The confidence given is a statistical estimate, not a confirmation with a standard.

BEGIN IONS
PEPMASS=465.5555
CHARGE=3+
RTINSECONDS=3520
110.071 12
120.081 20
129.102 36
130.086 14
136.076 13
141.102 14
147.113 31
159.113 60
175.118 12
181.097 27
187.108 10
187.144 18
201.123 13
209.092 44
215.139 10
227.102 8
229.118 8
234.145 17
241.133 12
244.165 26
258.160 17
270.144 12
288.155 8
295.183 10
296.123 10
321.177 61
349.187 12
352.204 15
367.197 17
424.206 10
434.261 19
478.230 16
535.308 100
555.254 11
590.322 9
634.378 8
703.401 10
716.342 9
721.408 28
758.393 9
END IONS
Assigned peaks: 147.113 = y1 +K; 244.165 = y2 +P; 555.254 = y9++; 129.102 = y1-H2O; 130.086 = y1-NH3; 258.160 = a2; 110.071 = imm. H
Possible sequences:
1. WVPEITHHC[+47.9847]PK, doubtful, 35%
2. something unlisted, leaning, 65%

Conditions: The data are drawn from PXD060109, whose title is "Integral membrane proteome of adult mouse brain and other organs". Organism of origin: Mus musculus. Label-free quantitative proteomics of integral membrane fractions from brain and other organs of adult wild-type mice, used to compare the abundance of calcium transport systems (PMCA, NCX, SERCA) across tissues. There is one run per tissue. The sample: genotype: wild type; material: forebrain; extract: integral membrane fraction (carbonate-extracted); time: adult. Proteolytic enzyme: trypsin.